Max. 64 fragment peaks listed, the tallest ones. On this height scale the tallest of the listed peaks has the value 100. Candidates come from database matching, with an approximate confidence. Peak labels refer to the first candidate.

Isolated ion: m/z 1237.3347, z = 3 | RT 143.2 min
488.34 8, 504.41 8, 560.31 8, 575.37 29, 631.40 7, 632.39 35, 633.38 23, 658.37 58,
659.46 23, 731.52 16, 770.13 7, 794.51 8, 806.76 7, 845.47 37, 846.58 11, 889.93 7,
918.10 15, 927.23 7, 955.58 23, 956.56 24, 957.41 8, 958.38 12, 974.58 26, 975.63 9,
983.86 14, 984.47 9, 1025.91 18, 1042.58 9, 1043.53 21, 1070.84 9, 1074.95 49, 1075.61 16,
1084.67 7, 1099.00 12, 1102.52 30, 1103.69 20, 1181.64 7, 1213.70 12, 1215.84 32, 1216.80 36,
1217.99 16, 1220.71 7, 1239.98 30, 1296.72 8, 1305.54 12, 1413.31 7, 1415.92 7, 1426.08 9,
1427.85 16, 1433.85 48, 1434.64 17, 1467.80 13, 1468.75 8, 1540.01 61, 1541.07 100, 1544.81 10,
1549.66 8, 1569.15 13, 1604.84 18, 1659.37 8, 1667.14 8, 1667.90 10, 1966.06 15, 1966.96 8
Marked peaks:
b28^2: 1540.01
b4: 658.37
b20-18^2: 1074.95
y6: 845.47
y4: 632.39
y9: 1215.84
y8: 1102.52
y3: 575.37
y7: 974.58
y7-18: 956.56
b7: 955.58
b4+i: 659.46
y8+i: 1103.69
y5: 731.52
b17-18^2: 918.10
b18: 1966.06
b18^2: 983.86
b12: 1467.80
y6+i: 846.58
y12: 1544.81
b8: 1042.58
y7+i: 975.63
b12+i: 1468.75
y7-18+i: 957.41
y10-18: 1296.72
b2: 488.34
y2: 504.41
b18+i: 1966.96
b10-18: 1220.71
b17^2: 927.23
y11: 1415.92
y8-18: 1084.67
b13^2: 770.13
Suggested sequence: [TMT6plex]-EEAVPEASPVTQAGASVITVETVIQENVGAQK[TMT6plex] (secure)
Modified residues: a TMT 6/10/11-plex tag on the N-terminus and a TMT 6/10/11-plex tag on K32 | Molecular formula: C155[13C]8H271N39[15N]2O56 | Theoretical neutral mass: 3708.9827 Da | Precursor mass error: -0.1 ppm | Backbone bonds with an ion: 18 of 31 | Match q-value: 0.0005 | Precursor neutral mass: 3708.982 Da | Residues whose order the peaks leave open: E1-E2, A3-V4, P5-A7, P9-Q12, G14-V17, T19-V20, T22-V23, Q31-K32

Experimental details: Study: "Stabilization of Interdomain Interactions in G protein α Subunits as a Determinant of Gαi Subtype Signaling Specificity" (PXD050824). The specimen is from Homo sapiens. The proteins underwent trypsin digestion. The instrument was Orbitrap Fusion, and the fragmentation method was CID. Low-resolution MS/MS; allow 0.5 m/z on fragment masses.